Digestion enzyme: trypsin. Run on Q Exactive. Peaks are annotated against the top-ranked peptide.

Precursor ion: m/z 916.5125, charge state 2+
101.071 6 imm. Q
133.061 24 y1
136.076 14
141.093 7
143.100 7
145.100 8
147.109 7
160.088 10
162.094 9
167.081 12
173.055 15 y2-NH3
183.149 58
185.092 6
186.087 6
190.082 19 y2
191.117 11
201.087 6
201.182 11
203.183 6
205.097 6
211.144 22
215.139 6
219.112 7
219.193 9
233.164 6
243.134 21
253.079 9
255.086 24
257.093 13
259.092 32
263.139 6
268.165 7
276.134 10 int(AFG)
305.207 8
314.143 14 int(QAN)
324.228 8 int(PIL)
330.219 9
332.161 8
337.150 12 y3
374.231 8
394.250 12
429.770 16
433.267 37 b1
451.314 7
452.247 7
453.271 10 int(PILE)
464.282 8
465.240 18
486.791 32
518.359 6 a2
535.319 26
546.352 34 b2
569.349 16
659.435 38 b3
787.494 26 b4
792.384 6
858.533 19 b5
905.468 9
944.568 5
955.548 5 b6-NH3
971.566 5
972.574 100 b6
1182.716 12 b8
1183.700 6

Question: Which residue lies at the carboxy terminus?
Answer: Residue: asparagine (N).

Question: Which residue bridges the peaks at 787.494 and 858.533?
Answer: The separation is 71.039, consistent with alanine (A) at residue mass 71.037.

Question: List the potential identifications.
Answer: (+304.21)-QLLQANPILEAFGN
Certainty: 0.90
Other possibilities: (+304.21)-QIIQANPLLEAFGN, probability 0.10
Leucine and isoleucine cannot be told apart here.

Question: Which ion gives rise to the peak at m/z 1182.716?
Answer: At m/z 1182.716 the ion is b8, which denotes the first 8 residues (QLLQANPI), charge 1+.